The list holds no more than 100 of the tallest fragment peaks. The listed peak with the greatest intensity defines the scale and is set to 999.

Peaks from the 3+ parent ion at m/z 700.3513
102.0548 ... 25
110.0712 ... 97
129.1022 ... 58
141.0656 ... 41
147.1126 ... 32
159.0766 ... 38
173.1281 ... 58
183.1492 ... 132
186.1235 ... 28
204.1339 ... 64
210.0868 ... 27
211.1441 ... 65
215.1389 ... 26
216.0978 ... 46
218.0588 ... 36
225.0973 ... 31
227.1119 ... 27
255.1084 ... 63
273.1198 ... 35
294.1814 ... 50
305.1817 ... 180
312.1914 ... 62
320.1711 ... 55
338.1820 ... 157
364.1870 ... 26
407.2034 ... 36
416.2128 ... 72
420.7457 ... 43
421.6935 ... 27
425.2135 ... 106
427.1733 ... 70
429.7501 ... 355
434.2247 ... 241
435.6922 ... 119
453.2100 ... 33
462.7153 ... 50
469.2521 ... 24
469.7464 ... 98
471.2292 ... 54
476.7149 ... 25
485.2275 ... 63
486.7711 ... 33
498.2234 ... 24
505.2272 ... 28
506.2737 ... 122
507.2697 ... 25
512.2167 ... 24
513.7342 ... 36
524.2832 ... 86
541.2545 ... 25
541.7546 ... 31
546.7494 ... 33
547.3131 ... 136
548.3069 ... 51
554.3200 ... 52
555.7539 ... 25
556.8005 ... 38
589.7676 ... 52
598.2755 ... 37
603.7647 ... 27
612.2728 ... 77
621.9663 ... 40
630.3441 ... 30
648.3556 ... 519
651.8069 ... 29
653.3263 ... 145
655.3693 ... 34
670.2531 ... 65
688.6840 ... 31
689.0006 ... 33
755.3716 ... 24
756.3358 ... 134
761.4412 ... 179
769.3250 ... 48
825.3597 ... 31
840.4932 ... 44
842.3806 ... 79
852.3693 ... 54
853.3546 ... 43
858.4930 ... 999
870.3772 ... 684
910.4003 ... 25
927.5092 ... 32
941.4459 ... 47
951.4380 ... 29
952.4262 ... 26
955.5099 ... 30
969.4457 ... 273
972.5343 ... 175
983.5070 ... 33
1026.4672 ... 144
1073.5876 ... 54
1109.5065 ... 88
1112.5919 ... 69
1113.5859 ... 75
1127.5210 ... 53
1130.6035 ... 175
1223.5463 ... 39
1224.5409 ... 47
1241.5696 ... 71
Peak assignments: 102.0548: immonium E, 110.0712: immonium H, 129.1022: y1-H2O, 141.0656: int. GT-H2O, 147.1126: y1, 159.0766: int. GT, 173.1281: a2, 183.1492: int. PI-CO, 186.1235: y2-H2O, 204.1339: y2, 211.1441: int. PI, 215.1389: int. IT, 216.0978: int. TN, 218.0588: int. CN, 225.0973: int. HS, 255.1084: int. GTN-H2O, 273.1198: int. GTN, 294.1814: int. PIT-H2O, 305.1817: y3, 312.1914: int. PIT, 320.1711: b3-H2O, 338.1820: b3, 407.2034: b4-H2O, 416.2128: y4-H2O, 420.7457: y8-H2O 2+, 425.2135: b4, 429.7501: y8 2+, 434.2247: y4, 435.6922: b8 2+, 453.2100: int. HSVE, 476.7149: b9-NH3 2+, 485.2275: b9 2+, 486.7711: y9 2+, 505.2272: b10-NH3 2+, 506.2737: b5-H2O, 513.7342: b10 2+, 524.2832: b5, 547.3131: y5, 554.3200: int. PITIE, 556.8005: y11-H2O 2+, 612.2728: b12-H2O 2+, 630.3441: y6-H2O, 648.3556: y6, 653.3263: b6, 655.3693: int. PITIET, 756.3358: b7, 761.4412: y7, 842.3806: a8, 852.3693: b8-H2O, 853.3546: b8-NH3, 858.4930: y8, 870.3772: b8, 941.4459: y18-NH3 2+, 951.4380: b9-H2O, 952.4262: b9-NH3, 955.5099: y9-NH3, 969.4457: b9, 972.5343: y9, 1026.4672: b10, 1073.5876: y10, 1109.5065: b11-H2O, 1112.5919: y11-H2O, 1113.5859: y11-NH3, 1127.5210: b11, 1130.6035: y11, 1223.5463: b12-H2O, 1224.5409: b12-NH3
Possible sequences:
* SIHSVECNVGTNPITIETGK: 99%
Calculated monoisotopic mass: 2098.0365 Da | Mass error: -2.1 ppm | Share of listed intensity explained: 85% | Taxon: Akkermansia muciniphila | Neutral mass: 2098.032 Da | Order not shown by the fragments: S1-H3

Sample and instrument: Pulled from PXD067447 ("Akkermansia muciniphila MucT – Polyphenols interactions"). Species: Akkermansia muciniphila ATCC BAA-835. Sample details: strain: MucT (ATCC BAA-835); material: cells; medium: basal medium; treatment: vehicle control; time: 21 h. Digestion enzyme: trypsin. Spectra were recorded on Orbitrap Exploris 480 using HCD fragmentation.